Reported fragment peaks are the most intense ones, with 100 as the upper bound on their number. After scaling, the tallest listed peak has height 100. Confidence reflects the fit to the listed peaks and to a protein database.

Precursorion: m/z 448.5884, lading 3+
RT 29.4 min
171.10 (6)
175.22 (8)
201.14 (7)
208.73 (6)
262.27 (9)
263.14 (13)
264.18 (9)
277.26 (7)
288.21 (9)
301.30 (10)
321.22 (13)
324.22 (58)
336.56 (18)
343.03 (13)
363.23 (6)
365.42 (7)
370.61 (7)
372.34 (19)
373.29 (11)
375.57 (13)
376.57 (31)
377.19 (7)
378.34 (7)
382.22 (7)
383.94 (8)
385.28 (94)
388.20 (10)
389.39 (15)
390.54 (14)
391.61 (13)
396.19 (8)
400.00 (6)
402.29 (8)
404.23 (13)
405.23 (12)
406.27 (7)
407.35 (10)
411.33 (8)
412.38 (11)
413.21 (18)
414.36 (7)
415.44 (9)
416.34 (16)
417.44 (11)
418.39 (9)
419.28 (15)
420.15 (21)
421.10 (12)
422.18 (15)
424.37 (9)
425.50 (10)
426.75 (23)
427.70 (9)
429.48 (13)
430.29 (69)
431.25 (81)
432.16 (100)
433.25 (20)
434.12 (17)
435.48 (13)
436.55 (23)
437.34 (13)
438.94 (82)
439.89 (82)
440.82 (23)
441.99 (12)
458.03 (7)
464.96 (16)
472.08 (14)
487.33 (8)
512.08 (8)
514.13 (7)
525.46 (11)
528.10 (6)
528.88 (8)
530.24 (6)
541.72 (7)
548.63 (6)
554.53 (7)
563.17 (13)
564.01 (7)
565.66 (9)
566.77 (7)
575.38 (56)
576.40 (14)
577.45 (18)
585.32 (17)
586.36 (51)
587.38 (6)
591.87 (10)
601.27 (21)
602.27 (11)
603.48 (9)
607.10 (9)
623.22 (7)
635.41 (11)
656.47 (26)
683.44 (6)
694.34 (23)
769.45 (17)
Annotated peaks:
385.28: y7++
575.38: b5
601.27: y5
372.34: b7++
769.45: y7
585.32: b11++
416.34: y3
464.96: b9++
576.40: b5 isotope
429.48: b8++
602.27: y5 isotope
288.21: y2
528.88: b10++
487.33: y4
175.22: y1
First choice: KM[Oxidation]VTVPANAQIR - 0.98
Modifications: oxidation on M2 | Molecular formula: C57H102N18O17S | Cleavages seen: 6 of 11 | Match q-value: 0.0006 | Protein match: Indolepyruvate oxidoreductase subunit IorA (iorA, A0AAX3GY19) | Protein positions: 189-200 | Organism: Clostridioides difficile | Neutral mass: 1342.743 Da

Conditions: The material is from Clostridioides difficile 050-P50-2011. Experimental condition: material: cells (cytoplasmic proteome); genotype: wild type; treatment: low iron; dose: 0.2 µM iron; time: exponential growth phase; medium: Clostridium difficile minimal medium (CDMM). Protease: trypsin. Fragmentation was carried out by CID, with LTQ Orbitrap Elite as the instrument. The fragment scans are low resolution (about ±0.5 m/z).